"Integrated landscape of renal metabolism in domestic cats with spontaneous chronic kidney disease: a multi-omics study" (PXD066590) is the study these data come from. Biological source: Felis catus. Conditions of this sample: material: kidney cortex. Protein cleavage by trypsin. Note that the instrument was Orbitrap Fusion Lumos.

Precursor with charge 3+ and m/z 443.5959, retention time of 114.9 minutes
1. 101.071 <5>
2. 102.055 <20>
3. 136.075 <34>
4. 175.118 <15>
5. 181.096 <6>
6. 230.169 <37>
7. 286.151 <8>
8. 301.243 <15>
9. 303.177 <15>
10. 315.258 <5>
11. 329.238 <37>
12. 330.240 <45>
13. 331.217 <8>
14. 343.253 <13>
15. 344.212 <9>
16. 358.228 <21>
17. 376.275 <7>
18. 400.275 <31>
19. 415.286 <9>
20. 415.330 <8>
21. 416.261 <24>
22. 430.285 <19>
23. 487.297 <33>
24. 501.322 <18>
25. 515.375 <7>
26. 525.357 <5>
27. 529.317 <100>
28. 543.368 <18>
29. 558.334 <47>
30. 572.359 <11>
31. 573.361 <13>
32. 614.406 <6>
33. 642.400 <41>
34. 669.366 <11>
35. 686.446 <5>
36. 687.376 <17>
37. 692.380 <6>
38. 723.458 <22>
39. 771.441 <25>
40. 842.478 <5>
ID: [TMT6plex]-VAELEAALQR
Conf.: 0.99
Modifications: a TMT 6/10/11-plex tag on the N-terminus
Calculated mass: 1327.7663 Da
Mass error: -0.3 ppm
Share of listed intensity explained: 65%
Bond coverage: 9 of 9
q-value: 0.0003
Order not fixed by the main ion series: none
Marked peaks: Q immonium 101.071; E immonium 102.055; y1 175.118; whole tag 230.169; y2-NH3 286.151; a1 301.243; y2 303.177; b1 329.238; b2 400.275; y3 416.261; y4 487.297; a3 501.322; b3 529.317; y5 558.334; a4 614.406; b4 642.400; y6-H2O 669.366; y6 687.376; b5 771.441; b6 842.478